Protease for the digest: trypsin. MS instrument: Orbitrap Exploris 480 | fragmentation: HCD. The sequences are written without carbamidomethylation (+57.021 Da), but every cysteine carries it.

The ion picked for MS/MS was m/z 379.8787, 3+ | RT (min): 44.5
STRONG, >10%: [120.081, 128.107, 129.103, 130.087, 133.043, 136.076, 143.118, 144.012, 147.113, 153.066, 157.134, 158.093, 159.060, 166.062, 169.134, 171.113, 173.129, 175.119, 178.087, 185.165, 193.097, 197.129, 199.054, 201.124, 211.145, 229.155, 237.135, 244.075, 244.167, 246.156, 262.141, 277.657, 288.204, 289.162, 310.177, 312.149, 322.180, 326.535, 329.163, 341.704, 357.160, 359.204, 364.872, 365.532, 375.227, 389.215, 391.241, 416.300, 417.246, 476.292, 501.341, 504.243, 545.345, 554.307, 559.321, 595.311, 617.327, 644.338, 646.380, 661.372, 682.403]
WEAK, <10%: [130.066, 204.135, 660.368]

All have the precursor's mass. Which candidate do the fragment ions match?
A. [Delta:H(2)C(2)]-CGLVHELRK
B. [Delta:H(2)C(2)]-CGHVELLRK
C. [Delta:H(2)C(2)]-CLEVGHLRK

Choice A ([Delta:H(2)C(2)]-CGLVHELRK).

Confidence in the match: 0.90
Marked peaks:
  147.113 y_1+
  416.300 y_3+
  545.345 y_4+
  682.403 y_5+
  341.704 y_5++
  391.241 y_6++
  476.292 y_8++
  244.075 b_2+
  357.160 b_3+
  129.103 y_1-H2O+
  130.087 y_1-NH3+
  159.060 a_1+
  329.163 a_3+
  133.043 Imm-C(cam)